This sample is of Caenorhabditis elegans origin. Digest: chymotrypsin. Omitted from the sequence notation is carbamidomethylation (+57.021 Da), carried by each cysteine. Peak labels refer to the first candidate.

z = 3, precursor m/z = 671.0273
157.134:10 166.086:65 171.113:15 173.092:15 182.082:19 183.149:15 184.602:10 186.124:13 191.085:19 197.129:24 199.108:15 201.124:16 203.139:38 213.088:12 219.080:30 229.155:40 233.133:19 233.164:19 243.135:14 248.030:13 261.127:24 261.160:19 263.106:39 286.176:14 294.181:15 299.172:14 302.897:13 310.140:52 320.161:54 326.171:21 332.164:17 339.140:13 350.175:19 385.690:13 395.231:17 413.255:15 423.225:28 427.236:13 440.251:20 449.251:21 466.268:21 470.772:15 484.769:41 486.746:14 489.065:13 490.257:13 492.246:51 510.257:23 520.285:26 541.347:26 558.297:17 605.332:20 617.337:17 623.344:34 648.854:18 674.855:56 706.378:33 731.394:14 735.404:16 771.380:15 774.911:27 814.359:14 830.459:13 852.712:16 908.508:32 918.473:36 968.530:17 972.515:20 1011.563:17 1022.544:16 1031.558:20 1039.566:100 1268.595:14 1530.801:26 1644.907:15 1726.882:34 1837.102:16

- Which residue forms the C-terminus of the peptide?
  Leucine or isoleucine, symbol L/I.

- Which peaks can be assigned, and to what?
  - 1039.566: b12+
- 674.855: b15++
- 310.140: PPD internal
- 484.769: b11++
- 203.139: y2+
- 623.344: PPDLSL internal
- 908.508: y9-CH4SO+
- 423.225: PPDL internal
- 774.911: b17++
- 1530.801: b17-H2O+
- 541.347: b6+
- 520.285: b12++
- 510.257: PPDLS internal
- 449.251: b10++
- 326.171: PDL internal
- 972.515: y9+
- 350.175: y3+
- 968.530: b11+
- 332.164: y3-H2O+
- 617.337: b14++
- 1022.544: b12-NH3+
- 286.176: y3-CH4SO+
- 731.394: b16++

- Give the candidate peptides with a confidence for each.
  1) KKAAAAANNGAAPPDLSLM[+15.9949]AL (confidence 99%)

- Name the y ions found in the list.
  y2, y3 and y9.

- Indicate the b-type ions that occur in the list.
  b6, b10, b11, b12, b14, b15, b16 and b17.